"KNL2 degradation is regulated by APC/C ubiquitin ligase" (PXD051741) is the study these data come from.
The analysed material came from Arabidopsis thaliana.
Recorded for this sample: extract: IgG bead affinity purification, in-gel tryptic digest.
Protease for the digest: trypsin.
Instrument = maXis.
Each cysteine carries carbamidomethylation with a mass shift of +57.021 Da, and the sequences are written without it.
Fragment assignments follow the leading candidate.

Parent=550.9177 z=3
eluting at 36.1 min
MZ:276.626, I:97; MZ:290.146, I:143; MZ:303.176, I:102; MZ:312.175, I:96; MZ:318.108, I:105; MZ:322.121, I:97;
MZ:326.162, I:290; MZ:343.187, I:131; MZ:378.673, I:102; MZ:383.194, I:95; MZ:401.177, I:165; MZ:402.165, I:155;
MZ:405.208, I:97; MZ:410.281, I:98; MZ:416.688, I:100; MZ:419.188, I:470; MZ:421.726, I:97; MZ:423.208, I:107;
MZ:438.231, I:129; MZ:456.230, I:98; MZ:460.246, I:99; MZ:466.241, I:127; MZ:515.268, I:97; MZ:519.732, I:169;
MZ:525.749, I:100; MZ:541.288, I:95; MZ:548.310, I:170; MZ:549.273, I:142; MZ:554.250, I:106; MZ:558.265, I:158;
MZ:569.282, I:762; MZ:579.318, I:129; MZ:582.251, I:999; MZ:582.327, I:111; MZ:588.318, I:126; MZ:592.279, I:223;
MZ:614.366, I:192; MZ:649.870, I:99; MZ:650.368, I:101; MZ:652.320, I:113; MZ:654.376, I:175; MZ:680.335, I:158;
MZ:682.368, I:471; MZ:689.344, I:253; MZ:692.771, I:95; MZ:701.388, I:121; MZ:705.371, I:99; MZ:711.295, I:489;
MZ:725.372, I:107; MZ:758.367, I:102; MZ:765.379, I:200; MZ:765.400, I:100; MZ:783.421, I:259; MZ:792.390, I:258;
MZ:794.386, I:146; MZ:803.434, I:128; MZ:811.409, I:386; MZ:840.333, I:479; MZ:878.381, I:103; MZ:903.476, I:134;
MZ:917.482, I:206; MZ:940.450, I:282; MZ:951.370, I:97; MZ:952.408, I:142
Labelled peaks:
y2	290.146
b2-NH3	326.162
b2	343.187
y3-H2O	401.177
y3-NH3	402.165
y3	419.188
a4	541.288
b4	569.282
y4	582.251
a5	654.376
b5	682.368
y5	711.295
b6-NH3	794.386
b6	811.409
y6	840.333
b7	940.450
y7-H2O	951.370
Candidate peptides:
  WRPELEEEYEDR, probability 99%
Formula: C72H103N19O26
Theoretical neutral mass: 1649.7322 Da
Error: -0.5 ppm
Precursor neutral mass: 1649.731 Da
Stretches of unproven order: W1-R2, P3-E4, D11-R12